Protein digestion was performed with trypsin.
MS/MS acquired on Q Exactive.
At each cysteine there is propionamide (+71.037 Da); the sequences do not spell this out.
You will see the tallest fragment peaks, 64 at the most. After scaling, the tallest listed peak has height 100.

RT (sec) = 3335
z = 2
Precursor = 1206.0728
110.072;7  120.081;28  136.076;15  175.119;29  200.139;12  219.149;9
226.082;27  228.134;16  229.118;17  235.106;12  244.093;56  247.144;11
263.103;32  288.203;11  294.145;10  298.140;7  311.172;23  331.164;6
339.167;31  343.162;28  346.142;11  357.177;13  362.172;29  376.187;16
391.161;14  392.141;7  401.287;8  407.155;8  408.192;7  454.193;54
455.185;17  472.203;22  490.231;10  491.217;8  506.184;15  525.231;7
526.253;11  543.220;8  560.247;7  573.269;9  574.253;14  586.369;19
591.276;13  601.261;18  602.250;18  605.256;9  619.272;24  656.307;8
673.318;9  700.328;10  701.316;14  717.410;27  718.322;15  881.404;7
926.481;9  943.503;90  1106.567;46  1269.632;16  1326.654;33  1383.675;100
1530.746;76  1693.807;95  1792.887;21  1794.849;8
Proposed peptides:
1) ENIDFVYFGGYYPEMGQILR	secure, 99%
Calculated mass: 2410.1304 Da | Matched intensity: 84% | Bonds covered: 16 of 19 | Measured neutral mass: 2410.131 Da
Assignments:
m/z 175.119: y_1
m/z 288.203: y_2
m/z 401.287: y_3
m/z 586.369: y_5
m/z 717.410: y_6
m/z 943.503: y_8
m/z 1106.567: y_9
m/z 1269.632: y_10
m/z 1326.654: y_11
m/z 1383.675: y_12
m/z 1530.746: y_13
m/z 1693.807: y_14
m/z 1792.887: y_15
m/z 244.093: b_2
m/z 357.177: b_3
m/z 472.203: b_4
m/z 619.272: b_5
m/z 881.404: b_7
m/z 926.481: y_8-NH3
m/z 226.082: b_2-H2O
m/z 339.167: b_3-H2O
m/z 454.193: b_4-H2O
m/z 601.261: b_5-H2O
m/z 602.250: b_5-NH3
m/z 700.328: b_6-H2O
m/z 701.316: b_6-NH3
m/z 591.276: a_5
m/z 200.139: int(NI-CO)
m/z 219.149: int(FV-CO)
m/z 228.134: int(NI)
m/z 229.118: int(ID)
m/z 235.106: int(DF-CO)
m/z 247.144: int(FV)
m/z 263.103: int(DF)
m/z 343.162: int(NID)
m/z 362.172: int(DFV)
m/z 376.187: int(IDF)
m/z 490.231: int(NIDF)
m/z 525.231: int(DFVY)
m/z 543.220: int(PEMGQ)
m/z 656.307: int(PEMGQI)
m/z 120.081: F immonium
m/z 136.076: Y immonium